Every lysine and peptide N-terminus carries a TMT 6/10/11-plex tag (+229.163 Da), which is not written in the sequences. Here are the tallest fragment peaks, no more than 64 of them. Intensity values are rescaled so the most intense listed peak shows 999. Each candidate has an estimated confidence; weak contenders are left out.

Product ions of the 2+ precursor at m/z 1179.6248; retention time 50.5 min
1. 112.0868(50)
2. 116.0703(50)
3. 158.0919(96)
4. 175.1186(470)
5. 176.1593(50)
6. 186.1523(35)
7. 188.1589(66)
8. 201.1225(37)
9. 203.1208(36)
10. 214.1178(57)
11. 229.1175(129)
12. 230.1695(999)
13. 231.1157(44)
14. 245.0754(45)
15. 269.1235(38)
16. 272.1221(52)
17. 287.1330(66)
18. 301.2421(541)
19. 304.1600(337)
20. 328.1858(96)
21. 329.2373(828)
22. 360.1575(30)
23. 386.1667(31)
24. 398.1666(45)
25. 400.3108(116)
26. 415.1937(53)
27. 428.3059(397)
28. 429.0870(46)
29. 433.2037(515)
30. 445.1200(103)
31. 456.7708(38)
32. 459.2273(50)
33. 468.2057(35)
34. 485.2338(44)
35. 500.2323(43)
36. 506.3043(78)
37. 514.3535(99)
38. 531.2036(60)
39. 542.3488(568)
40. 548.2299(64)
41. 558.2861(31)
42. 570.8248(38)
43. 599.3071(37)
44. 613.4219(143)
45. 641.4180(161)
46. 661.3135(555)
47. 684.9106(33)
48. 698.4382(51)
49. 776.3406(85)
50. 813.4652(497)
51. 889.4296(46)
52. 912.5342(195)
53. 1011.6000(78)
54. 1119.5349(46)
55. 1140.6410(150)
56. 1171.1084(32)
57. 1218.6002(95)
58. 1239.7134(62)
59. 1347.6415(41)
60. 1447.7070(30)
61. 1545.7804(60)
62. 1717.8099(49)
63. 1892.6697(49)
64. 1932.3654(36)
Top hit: VVNVGDVVEVMVLDIDEER
How sure: very likely, 90%
Calculated monoisotopic mass: 2357.2351 Da; Matched intensity: 89%; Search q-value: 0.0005; Precursor neutral mass: 2357.235 Da; Residues whose order the peaks leave open: M11-V12
Annotation: 112.0868 = immonium R-NH3; 158.0919 = y1-NH3; 175.1186 = y1; 201.1225 = VE-CO internal; 203.1208 = VM-CO internal; 214.1178 = VN internal; 229.1175 = VE internal; 230.1695 = cleaved tag; 231.1157 = VM internal; 245.0754 = DE internal; 272.1221 = VGD internal; 287.1330 = y2-NH3; 301.2421 = a1; 304.1600 = y2; 328.1858 = VVE internal; 329.2373 = b1; 360.1575 = EVM internal; 386.1667 = NVGD internal; 400.3108 = a2; 415.1937 = y3-H2O; 428.3059 = b2; 433.2037 = y3; 459.2273 = VEVM internal; 514.3535 = a3; 531.2036 = y4-NH3; 542.3488 = b3; 548.2299 = y4; 613.4219 = a4; 641.4180 = b4; 661.3135 = y5; 698.4382 = b5; 776.3406 = y6; 813.4652 = b6; 889.4296 = y7; 912.5342 = b7; 1011.6000 = b8; 1119.5349 = y9; 1140.6410 = b9; 1171.1084 = parent-NH3^2; 1218.6002 = y10; 1239.7134 = b10; 1347.6415 = y11; 1545.7804 = y13

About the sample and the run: A single TMT-labelled proteomics run of an Erwinia sample, apparently testing acquisition settings (Top10 HCD, isolation width 2, stepped collision energy 45, 60 min gradient). The digest was prepared with trypsin. Tandem mass spectra were obtained by HCD.